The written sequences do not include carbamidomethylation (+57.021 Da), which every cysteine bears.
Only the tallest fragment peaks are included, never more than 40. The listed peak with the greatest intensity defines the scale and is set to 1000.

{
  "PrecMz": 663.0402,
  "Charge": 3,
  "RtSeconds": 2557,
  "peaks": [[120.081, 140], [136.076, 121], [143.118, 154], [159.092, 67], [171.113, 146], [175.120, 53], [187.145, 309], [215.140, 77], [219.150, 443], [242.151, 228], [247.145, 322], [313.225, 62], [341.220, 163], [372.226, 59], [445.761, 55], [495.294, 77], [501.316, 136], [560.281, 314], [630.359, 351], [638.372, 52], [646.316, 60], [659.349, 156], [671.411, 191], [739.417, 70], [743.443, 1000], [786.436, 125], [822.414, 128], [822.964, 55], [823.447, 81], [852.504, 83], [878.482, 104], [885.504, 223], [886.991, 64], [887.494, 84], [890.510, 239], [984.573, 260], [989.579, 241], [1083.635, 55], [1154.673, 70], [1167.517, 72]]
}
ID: TIQVENSHLILTGAGALNK(+8.01) [high, 90%]
Modifications: a heavy SILAC label on K19; Formula: C80[13C]6H147N23[15N]2O28; Monoisotopic mass: 1986.0989 Da; Intensity explained: 18%; Backbone bonds with an ion: 5 of 18; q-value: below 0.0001; Protein match: Acetyl-CoA carboxylase 1 (ACACA, Q13085)
Peak identities:
y_5-17^2: 247.145
a_2: 187.145
y_17-17^2: 878.482
y_17^2 13C: 887.494
y_9: 852.504
b_2: 215.140
y_8: 739.417
y_17^2: 886.991
y_16^2: 822.964
y_7: 638.372

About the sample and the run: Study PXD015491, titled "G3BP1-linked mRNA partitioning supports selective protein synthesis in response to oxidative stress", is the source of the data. Sample from Homo sapiens. The proteins were cleaved with trypsin. Acquisition details: instrument Orbitrap Fusion Lumos, fragmentation HCD.